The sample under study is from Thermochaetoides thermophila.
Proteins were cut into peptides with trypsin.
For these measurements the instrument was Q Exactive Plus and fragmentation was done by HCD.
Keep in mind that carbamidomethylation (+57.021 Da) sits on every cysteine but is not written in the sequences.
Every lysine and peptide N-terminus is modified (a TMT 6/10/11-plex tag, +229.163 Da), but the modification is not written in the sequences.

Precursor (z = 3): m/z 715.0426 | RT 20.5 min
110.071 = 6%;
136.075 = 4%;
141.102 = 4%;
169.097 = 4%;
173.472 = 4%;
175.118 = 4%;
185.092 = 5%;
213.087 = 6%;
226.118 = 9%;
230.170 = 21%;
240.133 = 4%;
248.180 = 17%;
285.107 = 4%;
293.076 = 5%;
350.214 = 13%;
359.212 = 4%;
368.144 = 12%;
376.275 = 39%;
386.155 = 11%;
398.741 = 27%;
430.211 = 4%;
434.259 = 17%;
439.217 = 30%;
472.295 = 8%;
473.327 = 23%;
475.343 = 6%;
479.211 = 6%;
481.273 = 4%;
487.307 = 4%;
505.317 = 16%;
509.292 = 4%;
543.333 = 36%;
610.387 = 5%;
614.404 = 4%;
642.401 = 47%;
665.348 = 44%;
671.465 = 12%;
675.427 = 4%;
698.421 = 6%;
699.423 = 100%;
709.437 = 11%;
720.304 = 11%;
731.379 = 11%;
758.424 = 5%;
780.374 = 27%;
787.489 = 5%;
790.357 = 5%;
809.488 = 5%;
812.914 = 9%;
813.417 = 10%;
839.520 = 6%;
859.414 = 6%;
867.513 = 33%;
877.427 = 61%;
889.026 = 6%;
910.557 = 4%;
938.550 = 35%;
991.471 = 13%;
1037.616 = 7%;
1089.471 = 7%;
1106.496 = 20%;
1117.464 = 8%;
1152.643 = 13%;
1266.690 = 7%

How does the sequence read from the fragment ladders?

Since the precursor at m/z 715.0426 has charge 3+, its neutral mass is 2142.106 Da.

y ions read from the C-terminal end; the starting point is water plus a proton (19.018):
y1 376.275: +357.257 = K(+229.16)
y2 505.317: +129.042 = E
y3 665.348: +160.031 = C(+57.02)
y4 780.374: +115.026 = D
y5 877.427: +97.053 = P
y6 991.471: +114.044 = N
y7 1106.496: +115.025 = D
The gap from the last y ion to the whole peptide (MH+) is 1036.62, which corresponds to residues left unassigned

From the N-terminus, the b series, with one proton (1.007) as its origin:
b1 359.212: +358.205 = E with the terminal +229.16
b2 472.295: +113.083 = L/I
b3 543.333: +71.038 = A
b4 642.401: +99.068 = V
b5 699.423: +57.022 = G
b7 867.513: +168.090 = a gap that fits A + P (order open)
b8 938.550: +71.037 = A
b9 1037.616: +99.066 = V
b10 1152.643: +115.027 = D
b11 1266.690: +114.047 = N

Together the steps give ELAVG[168.090 Da]AVDNPDCEK, with each open stretch written as its mass. Any L could be I.

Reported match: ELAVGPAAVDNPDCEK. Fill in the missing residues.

The gap of 168.090 is PA, calculated 168.090.
Total: 2142.103 Da calculated, 2142.106 Da from the precursor.

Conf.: confident
Labelled peaks: 376.275 = y1 | 505.317 = y2 | 665.348 = y3 | 780.374 = y4 | 877.427 = y5 | 439.217 = y5 2+ | 991.471 = y6 | 1106.496 = y7 | 359.212 = b1 | 472.295 = b2 | 543.333 = b3 | 642.401 = b4 | 699.423 = b5 | 867.513 = b7 | 938.550 = b8 | 1037.616 = b9 | 1152.643 = b10 | 1266.690 = b11 | 487.307 = y2-H2O | 859.414 = y5-H2O | 430.211 = y5-H2O 2+ | 1089.471 = y7-NH3 | 614.404 = a4 | 839.520 = a7 | 910.557 = a8 | 141.102 = int(PA-CO) | 169.097 = int(PA) | 185.092 = int(PD-CO) | 213.087 = int(PD) | 226.118 = int(GPA) | 240.133 = int(PAA) | 230.170 = whole tag